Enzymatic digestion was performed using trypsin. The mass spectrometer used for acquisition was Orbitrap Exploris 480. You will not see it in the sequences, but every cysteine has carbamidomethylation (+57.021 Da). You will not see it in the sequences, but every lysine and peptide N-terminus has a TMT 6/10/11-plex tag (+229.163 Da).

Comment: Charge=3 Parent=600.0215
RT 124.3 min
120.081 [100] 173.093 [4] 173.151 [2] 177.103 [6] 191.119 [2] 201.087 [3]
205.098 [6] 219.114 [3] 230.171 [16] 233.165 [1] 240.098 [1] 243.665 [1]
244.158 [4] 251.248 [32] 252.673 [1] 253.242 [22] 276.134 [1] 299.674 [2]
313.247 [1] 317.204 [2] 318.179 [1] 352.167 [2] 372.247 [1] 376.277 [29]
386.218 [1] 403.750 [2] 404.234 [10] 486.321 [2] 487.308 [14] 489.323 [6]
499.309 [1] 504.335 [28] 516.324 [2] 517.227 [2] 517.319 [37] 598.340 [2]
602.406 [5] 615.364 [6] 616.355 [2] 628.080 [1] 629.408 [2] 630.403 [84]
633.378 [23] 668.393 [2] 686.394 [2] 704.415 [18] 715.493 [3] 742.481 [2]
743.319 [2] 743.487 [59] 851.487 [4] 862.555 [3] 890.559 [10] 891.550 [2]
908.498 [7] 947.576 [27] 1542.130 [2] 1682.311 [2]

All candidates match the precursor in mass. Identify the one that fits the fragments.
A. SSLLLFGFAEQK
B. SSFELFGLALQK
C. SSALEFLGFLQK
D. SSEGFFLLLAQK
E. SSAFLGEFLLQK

Candidate A, SSLLLFGFAEQK.

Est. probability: 99%
Annotated peaks: 120.081 is Imm-F, 173.093 is internal AE-CO, 177.103 is internal FG-CO, 191.119 is internal FA-CO, 201.087 is internal AE, 205.098 is internal FG, 219.114 is internal FA, 230.171 is whole tag, 244.158 is y2-NH3++, 252.673 is y2++, 276.134 is internal GFA, 317.204 is b1+, 318.179 is internal LFG, 352.167 is internal FGF, 376.277 is y1+, 404.234 is b2+, 486.321 is y2-H2O+, 487.308 is y2-NH3+, 489.323 is a3+, 499.309 is b3-H2O+, 504.335 is y2+, 517.319 is b3+, 602.406 is a4+, 615.364 is y3-H2O+, 616.355 is y3-NH3+, 630.403 is b4+, 633.378 is y3+, 704.415 is y4+, 715.493 is a5+, 743.487 is b5+, 851.487 is y5+, 862.555 is a6+, 890.559 is b6+, 908.498 is y6+, 947.576 is b7+